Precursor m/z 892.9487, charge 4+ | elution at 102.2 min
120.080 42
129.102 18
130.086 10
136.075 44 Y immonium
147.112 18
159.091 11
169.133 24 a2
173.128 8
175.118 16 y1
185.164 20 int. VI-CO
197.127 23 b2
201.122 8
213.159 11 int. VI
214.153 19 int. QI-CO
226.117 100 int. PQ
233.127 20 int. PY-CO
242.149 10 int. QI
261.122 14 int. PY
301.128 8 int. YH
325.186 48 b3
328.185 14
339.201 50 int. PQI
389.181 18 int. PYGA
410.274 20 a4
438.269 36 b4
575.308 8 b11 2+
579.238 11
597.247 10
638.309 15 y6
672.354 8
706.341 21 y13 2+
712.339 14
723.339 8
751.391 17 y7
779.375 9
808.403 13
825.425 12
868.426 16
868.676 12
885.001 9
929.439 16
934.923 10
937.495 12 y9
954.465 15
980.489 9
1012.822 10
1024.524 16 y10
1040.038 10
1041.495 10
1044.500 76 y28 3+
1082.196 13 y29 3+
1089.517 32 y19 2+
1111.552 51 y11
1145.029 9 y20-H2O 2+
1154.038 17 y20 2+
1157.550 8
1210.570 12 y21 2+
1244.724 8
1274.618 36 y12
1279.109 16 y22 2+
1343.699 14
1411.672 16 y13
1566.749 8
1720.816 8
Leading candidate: VPQIPYGASVHIEPYTELYHYSSSVITSSSTR, 90%
PTMs: none | Elemental formula: C161H242N40O52 | Calculated mass: 3567.7522 Da | Explained intensity: 69% | Backbone bonds with an ion: 15 of 31 | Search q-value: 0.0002 | Protein match: Nidogen-1 (Nid1, P10493) | Measured neutral mass: 3567.766 Da | Stretches of unproven order: V1-P2, P5-V10, P14-Y19, S24-V25, T27-T31

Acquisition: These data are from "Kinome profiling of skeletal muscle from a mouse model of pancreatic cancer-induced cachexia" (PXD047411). Source species: Mus musculus. The digest was prepared with trypsin. Spectra from Q Exactive HF, fragmentation method HCD.